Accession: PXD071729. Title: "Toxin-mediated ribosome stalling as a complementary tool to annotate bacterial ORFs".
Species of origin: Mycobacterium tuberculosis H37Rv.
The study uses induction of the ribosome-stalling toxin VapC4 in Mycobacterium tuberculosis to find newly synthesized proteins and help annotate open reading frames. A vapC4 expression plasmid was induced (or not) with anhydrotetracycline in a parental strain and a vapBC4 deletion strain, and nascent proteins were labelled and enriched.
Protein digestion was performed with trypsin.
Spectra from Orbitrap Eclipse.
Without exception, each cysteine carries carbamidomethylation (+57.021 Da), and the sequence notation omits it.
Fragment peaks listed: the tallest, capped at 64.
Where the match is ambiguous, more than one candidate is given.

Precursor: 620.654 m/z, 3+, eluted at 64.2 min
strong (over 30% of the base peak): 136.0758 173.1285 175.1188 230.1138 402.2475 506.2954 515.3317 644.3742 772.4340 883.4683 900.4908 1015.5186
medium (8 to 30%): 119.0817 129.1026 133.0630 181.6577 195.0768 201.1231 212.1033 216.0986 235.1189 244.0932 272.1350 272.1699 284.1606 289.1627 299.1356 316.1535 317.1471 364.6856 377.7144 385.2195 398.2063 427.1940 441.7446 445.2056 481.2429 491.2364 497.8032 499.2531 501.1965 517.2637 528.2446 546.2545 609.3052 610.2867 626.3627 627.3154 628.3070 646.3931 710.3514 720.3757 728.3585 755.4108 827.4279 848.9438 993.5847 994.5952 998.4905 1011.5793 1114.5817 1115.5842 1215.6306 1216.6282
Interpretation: TQSQTVTVDQQEILNR [firm, 99%]
Modified residues: none
Formula: C76H130N24O30
Explained intensity: 74%
Bonds covered: 14 of 15
Source protein: ESX-1 secretion-associated protein EspB (espB, P9WJD9)
Neutral mass: 1858.940 Da
Order not fixed by the main ion series: T1-Q2
Matched peaks:
175.1188 y1
289.1627 y2
402.2475 y3
515.3317 y4
644.3742 y5
772.4340 y6
900.4908 y7
1015.5186 y8
1114.5817 y9
1215.6306 y10
230.1138 b2
317.1471 b3
445.2056 b4
546.2545 b5
272.1350 y2-NH3
385.2195 y3-NH3
626.3627 y5-H2O
755.4108 y6-NH3
377.7144 y6-H2O^2+
883.4683 y7-NH3
441.7446 y7-H2O^2+
998.4905 y8-NH3
499.2531 y8-H2O^2+
212.1033 b2-H2O
299.1356 b3-H2O
427.1940 b4-H2O
528.2446 b5-H2O
627.3154 b6-H2O
728.3585 b7-H2O
827.4279 b8-H2O
173.1285 int. TV-CO
201.1231 int. TV
216.0986 int. QS
244.0932 int. DQ
316.1535 int. TVD
501.1965 int. DQQE
1115.5842 y9 M+1
1216.6282 y10 M+1